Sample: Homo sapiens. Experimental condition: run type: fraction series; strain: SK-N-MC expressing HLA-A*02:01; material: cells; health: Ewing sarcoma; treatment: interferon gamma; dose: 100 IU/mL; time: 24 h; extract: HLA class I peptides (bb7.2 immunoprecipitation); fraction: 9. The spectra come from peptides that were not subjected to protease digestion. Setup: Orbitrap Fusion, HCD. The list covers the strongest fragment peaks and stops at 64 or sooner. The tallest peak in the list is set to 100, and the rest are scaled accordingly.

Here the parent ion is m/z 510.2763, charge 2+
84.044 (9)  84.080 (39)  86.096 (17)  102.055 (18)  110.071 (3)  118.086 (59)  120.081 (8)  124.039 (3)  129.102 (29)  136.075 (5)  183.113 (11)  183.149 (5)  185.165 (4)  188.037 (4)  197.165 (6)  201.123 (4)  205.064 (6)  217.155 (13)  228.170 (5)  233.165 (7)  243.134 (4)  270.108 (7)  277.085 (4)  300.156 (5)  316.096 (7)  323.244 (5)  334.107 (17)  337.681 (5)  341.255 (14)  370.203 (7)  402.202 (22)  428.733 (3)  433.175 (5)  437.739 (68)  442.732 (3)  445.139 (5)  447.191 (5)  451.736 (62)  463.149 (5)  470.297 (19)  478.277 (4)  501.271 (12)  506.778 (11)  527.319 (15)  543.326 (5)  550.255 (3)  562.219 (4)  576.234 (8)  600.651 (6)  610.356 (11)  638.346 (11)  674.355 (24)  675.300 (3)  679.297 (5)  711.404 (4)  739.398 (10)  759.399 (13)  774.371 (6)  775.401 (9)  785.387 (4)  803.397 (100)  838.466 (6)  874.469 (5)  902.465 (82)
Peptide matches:
* KVLEGM[Oxidation]EVV (prob. 0.99)
PTMs: oxidation on M6
Formula: C44H78N10O15S
Monoisotopic mass: 1018.5369 Da
Precursor mass error: +1.1 ppm
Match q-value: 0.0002
Protein match: Peptidyl-prolyl cis-trans isomerase B (PPIB, P23284)
Residues: 171-179
Measured neutral mass: 1018.538 Da
Stretches of unproven order: K1-V2
Matched peaks:
- b7, 803.397
- b8, 902.465
- b8++, 451.736
- y1, 118.086
- imm(K-NH3), 84.080
- b6, 674.355
- b7++, 402.202
- b4, 470.297
- imm(E), 102.055
- internal-EGM[Oxidation], 334.107
- imm(L/I), 86.096
- b5, 527.319
- b3, 341.255
- y2, 217.155
- precursor-H2O++, 501.271
- b6-CH4SO, 610.356
- b7-CH4SO, 739.398
- imm(E-H2O), 84.044
- a7, 775.401
- internal-EGM[Oxidation]-H2O, 316.096
- b8-CH4SO, 838.466
- internal-GM[Oxidation], 205.064
- y7-H2O, 774.371
- y6, 679.297
- internal-LEGM[Oxidation], 447.191
- internal-EGM[Oxidation]E, 463.149
- a8, 874.469
- b6++, 337.681
- b3-H2O, 323.244
- internal-GM[Oxidation]EV, 433.175
- b2, 228.170
- internal-LEG, 300.156
- b7-H2O, 785.387
- internal-M[Oxidation]E, 277.085
- internal-LE, 243.134
- precursor-CH4SO++, 478.277
- y5, 550.255
- b8-H2O++, 442.732